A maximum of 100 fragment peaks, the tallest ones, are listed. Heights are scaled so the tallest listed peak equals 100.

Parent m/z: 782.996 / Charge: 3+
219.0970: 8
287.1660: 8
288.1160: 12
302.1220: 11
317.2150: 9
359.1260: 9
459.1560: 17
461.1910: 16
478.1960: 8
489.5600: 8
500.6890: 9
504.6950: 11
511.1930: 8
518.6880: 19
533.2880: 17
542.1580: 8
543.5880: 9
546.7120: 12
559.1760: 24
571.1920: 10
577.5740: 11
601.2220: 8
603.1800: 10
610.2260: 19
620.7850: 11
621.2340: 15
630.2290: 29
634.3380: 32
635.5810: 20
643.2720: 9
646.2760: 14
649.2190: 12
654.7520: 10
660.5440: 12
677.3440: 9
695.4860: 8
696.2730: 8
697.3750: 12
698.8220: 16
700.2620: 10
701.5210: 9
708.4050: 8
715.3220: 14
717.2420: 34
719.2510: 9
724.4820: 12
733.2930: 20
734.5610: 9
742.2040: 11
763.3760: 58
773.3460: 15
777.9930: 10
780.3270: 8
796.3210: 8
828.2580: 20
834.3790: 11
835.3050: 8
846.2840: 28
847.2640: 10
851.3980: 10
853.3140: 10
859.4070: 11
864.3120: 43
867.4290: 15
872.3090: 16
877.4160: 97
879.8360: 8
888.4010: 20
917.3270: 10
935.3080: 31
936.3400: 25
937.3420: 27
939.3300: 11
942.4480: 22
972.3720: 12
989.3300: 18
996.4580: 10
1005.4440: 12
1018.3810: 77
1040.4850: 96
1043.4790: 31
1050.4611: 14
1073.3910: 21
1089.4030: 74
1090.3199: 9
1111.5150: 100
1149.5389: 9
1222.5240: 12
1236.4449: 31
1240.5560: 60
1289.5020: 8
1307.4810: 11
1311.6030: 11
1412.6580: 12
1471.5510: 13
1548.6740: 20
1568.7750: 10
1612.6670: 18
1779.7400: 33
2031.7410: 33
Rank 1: EM[Oxidation]ANDASEATAEAYNETVEGTK - strong
Chemical formula: C94H147N25O43S
Intensity explained: 48%
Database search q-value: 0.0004
Neutral mass: 2345.966 Da
Order not shown by the fragments: E1-E8, V18-K22
Assignments: 287.1660 [y3-H2O]; 288.1160 [int. ASE]; 533.2880 [y5]; 559.1760 [b5-H2O]; 620.7850 [y11²⁺]; 630.2290 [b6-H2O]; 634.3380 [y6]; 717.2420 [b7-H2O]; 763.3760 [y7]; 846.2840 [b8-H2O]; 847.2640 [b8-NH3]; 859.4070 [y8-H2O]; 864.3120 [b8]; 877.4160 [y8]; 917.3270 [b9-H2O]; 1018.3810 [b10-H2O]; 1040.4850 [y9]; 1089.4030 [b11-H2O]; 1111.5150 [y10]; 1222.5240 [y11-H2O]; 1236.4449 [b12]; 1240.5560 [y11]; 1289.5020 [b13-H2O]; 1307.4810 [b13]; 1311.6030 [y12]; 1412.6580 [y13]

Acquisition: Digested with trypsin. The instrument used was timsTOF Pro.